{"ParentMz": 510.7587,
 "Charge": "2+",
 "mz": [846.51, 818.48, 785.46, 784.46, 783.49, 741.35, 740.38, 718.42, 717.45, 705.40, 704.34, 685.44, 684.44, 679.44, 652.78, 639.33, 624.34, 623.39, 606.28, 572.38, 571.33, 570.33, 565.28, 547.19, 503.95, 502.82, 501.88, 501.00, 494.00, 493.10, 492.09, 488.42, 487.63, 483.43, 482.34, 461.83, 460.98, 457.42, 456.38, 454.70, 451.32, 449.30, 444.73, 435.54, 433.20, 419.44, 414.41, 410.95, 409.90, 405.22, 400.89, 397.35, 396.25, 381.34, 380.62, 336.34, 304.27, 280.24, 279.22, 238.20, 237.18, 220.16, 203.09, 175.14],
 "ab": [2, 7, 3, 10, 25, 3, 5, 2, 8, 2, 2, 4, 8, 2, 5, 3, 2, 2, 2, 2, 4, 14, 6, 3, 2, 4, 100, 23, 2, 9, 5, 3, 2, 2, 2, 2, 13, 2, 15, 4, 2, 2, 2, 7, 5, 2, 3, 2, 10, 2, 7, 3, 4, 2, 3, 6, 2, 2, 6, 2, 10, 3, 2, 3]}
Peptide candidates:
1. SDTFNPAIR (firm, 99%)
PTMs: none
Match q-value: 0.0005
Observed mass: 1019.503 Da
Stretches of unproven order: S1-D2, P6-I8
Peak labels:
b2	203.09
b3	304.27
y7++	409.90
b4-H2O	433.20
b4	451.32
y4	456.38
y4 iso1	457.42
precursor-H2O++	501.88
b5-H2O	547.19
b5	565.28
y5	570.33
y5 iso1	571.33
y6	717.45
y6 iso1	718.42
b8	846.51

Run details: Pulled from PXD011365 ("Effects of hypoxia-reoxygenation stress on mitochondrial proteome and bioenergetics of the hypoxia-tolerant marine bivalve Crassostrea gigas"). Sample from Magallana gigas. Sample conditions: material: gill mitochondria; extract: phosphoprotein-enriched mitochondrial proteins. The protease used was trypsin. MS2 resolution: low (0.5 m/z tolerance).